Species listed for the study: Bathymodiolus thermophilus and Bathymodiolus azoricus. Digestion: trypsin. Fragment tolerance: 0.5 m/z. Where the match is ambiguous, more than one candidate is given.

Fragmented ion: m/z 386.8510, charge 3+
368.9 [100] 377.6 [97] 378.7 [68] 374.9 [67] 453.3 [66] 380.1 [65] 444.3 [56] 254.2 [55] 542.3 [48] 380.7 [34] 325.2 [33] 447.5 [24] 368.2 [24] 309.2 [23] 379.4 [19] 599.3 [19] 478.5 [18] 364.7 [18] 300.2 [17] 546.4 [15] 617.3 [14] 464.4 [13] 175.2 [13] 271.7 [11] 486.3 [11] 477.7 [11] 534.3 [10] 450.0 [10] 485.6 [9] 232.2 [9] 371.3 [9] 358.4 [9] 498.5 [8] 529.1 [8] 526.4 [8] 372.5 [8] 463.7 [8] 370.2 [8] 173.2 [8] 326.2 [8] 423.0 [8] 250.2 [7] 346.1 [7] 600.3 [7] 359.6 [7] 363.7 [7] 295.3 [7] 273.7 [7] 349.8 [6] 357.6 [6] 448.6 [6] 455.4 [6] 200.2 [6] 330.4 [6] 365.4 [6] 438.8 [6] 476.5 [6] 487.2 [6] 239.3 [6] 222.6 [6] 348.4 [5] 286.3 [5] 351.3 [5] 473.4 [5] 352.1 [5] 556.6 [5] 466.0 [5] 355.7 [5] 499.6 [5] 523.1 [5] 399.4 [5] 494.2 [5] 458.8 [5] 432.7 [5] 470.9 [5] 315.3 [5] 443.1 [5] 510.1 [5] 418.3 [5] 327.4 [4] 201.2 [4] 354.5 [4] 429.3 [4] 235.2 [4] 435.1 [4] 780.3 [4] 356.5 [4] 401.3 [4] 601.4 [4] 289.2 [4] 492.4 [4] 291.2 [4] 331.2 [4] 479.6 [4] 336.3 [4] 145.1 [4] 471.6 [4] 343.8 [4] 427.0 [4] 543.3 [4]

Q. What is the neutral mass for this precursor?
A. The calculation (m/z − 1.00728) × 3 returns 1157.531 Da.

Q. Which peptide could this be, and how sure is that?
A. RPM(+15.99)SEYFGR
Estimated confidence: fairly high
Other possibilities: none

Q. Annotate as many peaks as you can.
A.
175.2  y1
232.2  y2
379.4  y3
542.3  y4
271.7  y4++
380.1  y6++
453.3  y7++
254.2  b2
401.3  b3
617.3  b5
309.2  b5++
464.4  b7++
300.2  b5-H2O++
543.3  y4 isotope

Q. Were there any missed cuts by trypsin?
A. None present.